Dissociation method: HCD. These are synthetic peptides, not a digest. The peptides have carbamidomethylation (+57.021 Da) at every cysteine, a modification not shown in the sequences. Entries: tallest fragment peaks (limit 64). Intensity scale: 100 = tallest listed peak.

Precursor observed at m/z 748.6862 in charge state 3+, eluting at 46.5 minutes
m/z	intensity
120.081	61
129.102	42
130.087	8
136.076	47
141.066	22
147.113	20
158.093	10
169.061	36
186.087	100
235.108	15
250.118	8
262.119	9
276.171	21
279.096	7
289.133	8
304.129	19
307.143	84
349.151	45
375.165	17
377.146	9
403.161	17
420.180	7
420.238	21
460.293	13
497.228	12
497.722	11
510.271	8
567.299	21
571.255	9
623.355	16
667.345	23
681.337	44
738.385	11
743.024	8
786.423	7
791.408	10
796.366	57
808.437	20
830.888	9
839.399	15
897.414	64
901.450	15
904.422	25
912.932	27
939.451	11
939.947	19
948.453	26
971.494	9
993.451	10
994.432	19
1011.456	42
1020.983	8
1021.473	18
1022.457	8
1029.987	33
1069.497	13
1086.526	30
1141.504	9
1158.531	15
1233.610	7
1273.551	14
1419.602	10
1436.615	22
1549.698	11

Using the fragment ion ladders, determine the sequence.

For precursor m/z 748.6862 and charge 3+: neutral mass 2243.037 Da.

In the y series, reading runs from the C-terminus and begins at water plus a proton (19.018):
y1 147.113: +128.095 = K
y2 307.143: +160.030 = C(+57.02)
y4 567.299: +260.156 = a gap that could be F + L/I
y5 681.337: +114.038 = N
y6 796.366: +115.029 = D
y7 897.414: +101.048 = T
y8 1011.456: +114.042 = N
y9 1158.531: +147.075 = F
y10 1273.551: +115.020 = D
y11 1436.615: +163.064 = Y
y12 1549.698: +113.083 = L/I
Last y ion to MH+: 694.35 = an unresolved gap

b ions: N-terminus first, starting mass one proton (1.007):
b2 186.087: +185.080 = a gap that could be A + N, or G + Q
b3 349.151: +163.064 = Y
b(n) 808.437: +459.286 = an unresolved gap
b(n) 971.494: +163.057 = Y
b(n) 1086.526: +115.032 = D

The complement of y 1549.698 lies 346.20 from b 349.151: an unresolved gap

What the steps support is <gap 185.080>Y<gap 346.20>LYDFNTDN<gap 260.156>CK; they leave the rest open. I and L are not distinguished.

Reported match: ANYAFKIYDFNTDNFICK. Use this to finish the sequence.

AN weighs 185.080, for the gap of 185.080.
AFK weighs 346.200, for the gap of 346.20.
FI weighs 260.152, for the gap of 260.156.
Calculated mass 2243.036 Da; observed 2243.037 Da.

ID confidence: 99%
Peaks accounted for: 120.08 (imm. F), 129.10 (y1-H2O), 130.09 (y1-NH3), 136.08 (imm. Y), 147.11 (y1), 158.09 (a2), 169.06 (b2-NH3), 186.09 (b2), 235.11 (internal-YA), 262.12 (internal-FN), 276.17 (internal-FK), 279.10 (internal-YD), 289.13 (y2-H2O), 307.14 (y2), 349.15 (b3), 377.15 (internal-DFN), 403.16 (b4-NH3), 460.29 (internal-AFKI), 497.23 (y8-H2O^2+), 497.72 (y8-NH3^2+), 510.27 (internal-YAFK), 567.30 (y4), 571.26 (y9-NH3^2+), 681.34 (y5), 791.41 (b7-NH3), 796.37 (y6), 808.44 (b7), 830.89 (y13-NH3^2+), 839.40 (y13^2+), 897.41 (y7), 904.42 (y14-NH3^2+), 939.45 (y15-H2O^2+), 939.95 (y15-NH3^2+), 948.45 (y15^2+), 971.49 (b8), 993.45 (y8-H2O), 994.43 (y8-NH3), 1011.46 (y8), 1020.98 (y16-H2O^2+), 1021.47 (y16-NH3^2+), 1029.99 (y16^2+), 1069.50 (b9-NH3), 1086.53 (b9), 1141.50 (y9-NH3), 1158.53 (y9), 1273.55 (y10), 1436.62 (y11), 1549.70 (y12)